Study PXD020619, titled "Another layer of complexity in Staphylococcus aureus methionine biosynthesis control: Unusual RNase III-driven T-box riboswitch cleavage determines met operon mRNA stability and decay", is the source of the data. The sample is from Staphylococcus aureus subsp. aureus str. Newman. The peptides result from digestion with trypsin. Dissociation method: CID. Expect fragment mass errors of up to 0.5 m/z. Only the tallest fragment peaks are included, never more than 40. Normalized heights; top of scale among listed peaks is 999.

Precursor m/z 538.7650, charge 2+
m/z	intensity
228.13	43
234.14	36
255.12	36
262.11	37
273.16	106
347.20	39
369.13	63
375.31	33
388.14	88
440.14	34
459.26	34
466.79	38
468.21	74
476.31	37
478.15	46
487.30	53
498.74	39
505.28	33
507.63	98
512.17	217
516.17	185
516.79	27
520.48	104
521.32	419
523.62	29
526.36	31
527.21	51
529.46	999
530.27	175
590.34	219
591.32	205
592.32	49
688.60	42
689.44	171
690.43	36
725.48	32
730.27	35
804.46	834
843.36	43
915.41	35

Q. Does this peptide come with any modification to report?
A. Yes; carbamidomethylation on the N-terminus.

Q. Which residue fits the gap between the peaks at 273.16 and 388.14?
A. The step is 114.98; aspartate (D) has residue mass 115.03 and matches it.

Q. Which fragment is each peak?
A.
234.14 y2
347.20 y3
476.31 y4
590.34 y5
689.44 y6
804.46 y7
466.79 y8^2+
273.16 b2
388.14 b3
487.30 b4
730.27 b6
843.36 b7
915.41 y8-17
255.12 b2-18
529.46 prec-18^2+
690.43 y6 isotope

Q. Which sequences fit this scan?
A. [+57.0215]-SQDVNELSK
Confidence: 85%

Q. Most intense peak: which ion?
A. m/z 529.46 = prec-18^2+; the whole peptide after loss of water.

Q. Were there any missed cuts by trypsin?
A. None were missed.